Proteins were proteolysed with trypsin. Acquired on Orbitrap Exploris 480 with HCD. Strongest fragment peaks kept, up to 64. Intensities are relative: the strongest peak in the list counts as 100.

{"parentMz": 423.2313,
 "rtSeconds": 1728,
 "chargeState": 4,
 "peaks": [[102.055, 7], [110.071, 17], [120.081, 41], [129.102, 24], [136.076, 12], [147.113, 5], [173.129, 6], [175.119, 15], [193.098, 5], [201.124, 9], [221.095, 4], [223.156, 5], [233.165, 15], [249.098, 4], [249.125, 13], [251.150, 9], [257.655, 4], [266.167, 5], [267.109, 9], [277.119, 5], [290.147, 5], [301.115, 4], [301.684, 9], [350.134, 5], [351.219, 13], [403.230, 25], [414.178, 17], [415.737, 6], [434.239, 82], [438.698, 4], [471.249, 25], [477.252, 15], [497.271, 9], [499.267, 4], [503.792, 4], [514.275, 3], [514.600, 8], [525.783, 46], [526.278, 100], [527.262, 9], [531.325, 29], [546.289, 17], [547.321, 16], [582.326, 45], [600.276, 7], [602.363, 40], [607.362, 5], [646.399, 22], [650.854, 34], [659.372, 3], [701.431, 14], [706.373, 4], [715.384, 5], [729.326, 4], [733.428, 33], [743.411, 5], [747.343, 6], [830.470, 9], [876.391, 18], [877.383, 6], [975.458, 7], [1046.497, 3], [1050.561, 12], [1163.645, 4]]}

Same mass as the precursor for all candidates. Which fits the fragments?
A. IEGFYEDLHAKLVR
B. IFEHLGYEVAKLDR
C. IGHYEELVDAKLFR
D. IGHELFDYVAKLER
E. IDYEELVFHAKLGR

The answer is IFEHLGYEVAKLDR, option B. A count of matched b and y ions gives 2 for A, 21 for B, 4 for C, 4 for D and 2 for E.

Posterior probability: 99%
Matched peaks:
ion	m/z
imm. E	102.055
imm. H	110.071
imm. F	120.081
imm. Y	136.076
y1	175.119
internal HL-CO	223.156
a2	233.165
internal EH-H2O	249.098
internal FE-CO	249.125
internal HL	251.150
y4-NH3^2	257.655
y4^2	266.167
internal EH	267.109
internal FE	277.119
y2	290.147
y5^2	301.684
internal GYE	350.134
y6^2	351.219
y3	403.230
internal FEH	414.178
y7^2	415.737
y11^3	434.239
y12^3	477.252
y8^2	497.271
a4	499.267
y9^2	525.783
y13^3	526.278
b4	527.262
y4	531.325
y10^2	582.326
y5	602.363
y11^2	650.854
y6	701.431
y12-H2O^2	706.373
y7	830.470
y9	1050.561
y10	1163.645